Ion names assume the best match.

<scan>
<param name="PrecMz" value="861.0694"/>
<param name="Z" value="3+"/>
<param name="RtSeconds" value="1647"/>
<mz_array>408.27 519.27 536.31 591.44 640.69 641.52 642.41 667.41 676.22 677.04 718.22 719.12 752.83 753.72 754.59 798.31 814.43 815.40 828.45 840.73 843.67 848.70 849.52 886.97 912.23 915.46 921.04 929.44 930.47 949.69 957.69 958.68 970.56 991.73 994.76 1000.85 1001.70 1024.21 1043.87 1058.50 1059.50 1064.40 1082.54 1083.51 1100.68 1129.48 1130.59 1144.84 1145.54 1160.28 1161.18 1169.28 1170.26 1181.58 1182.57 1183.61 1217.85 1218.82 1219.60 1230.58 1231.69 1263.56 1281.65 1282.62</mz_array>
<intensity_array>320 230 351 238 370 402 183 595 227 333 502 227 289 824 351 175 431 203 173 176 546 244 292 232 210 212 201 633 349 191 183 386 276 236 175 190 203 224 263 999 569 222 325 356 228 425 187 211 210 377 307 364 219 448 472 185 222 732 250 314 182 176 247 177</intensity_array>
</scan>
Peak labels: 408.27 y3, 519.27 y4-17, 536.31 y4, 591.44 b11(2+), 640.69 b12(2+), 667.41 y5, 676.22 b13(2+), 798.31 b7, 814.43 y6, 815.40 y6 isotope, 929.44 y7, 930.47 y7 isotope, 1000.85 y18(2+), 1058.50 y8, 1059.50 y8 isotope, 1082.54 b10, 1129.48 y9, 1130.59 y9 isotope, 1144.84 b21(2+), 1169.28 y21(2+), 1181.58 b11, 1230.58 y10, 1231.69 y10 isotope
Candidate: MLSSYTDNGIVVATAEDFMQNFK [0.99]
Modifications: none
Molecular formula: C113H173N27O38S2
Calculated mass: 2580.1876 Da
Error: -0.5 ppm
Intensity explained: 41%
Backbone bonds with an ion: 15 of 22
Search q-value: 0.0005
From protein: Protein TASOR (TASOR, Q9UK61)
Species: Homo sapiens
Observed mass: 2580.186 Da
Residues the ladder does not order: M1-L2, S3-Y5, T6-D7, N8-I10, F22-K23

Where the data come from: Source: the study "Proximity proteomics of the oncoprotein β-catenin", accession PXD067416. The material is from Homo sapiens. Conditions of this sample: strain: HEK293T; material: cells, streptavidin pull-down of biotinylated proteins; genotype: BioID-CTNNB1 fusion, transient; treatment: biotin; dose: 50 µM biotin; time: 18 h biotin labelling; medium: DMEM with 10% fetal bovine serum. The proteins had been digested by trypsin. MS instrument: LTQ Orbitrap Velos | fragmentation: CID. Low-resolution MS/MS; allow 0.5 m/z on fragment masses.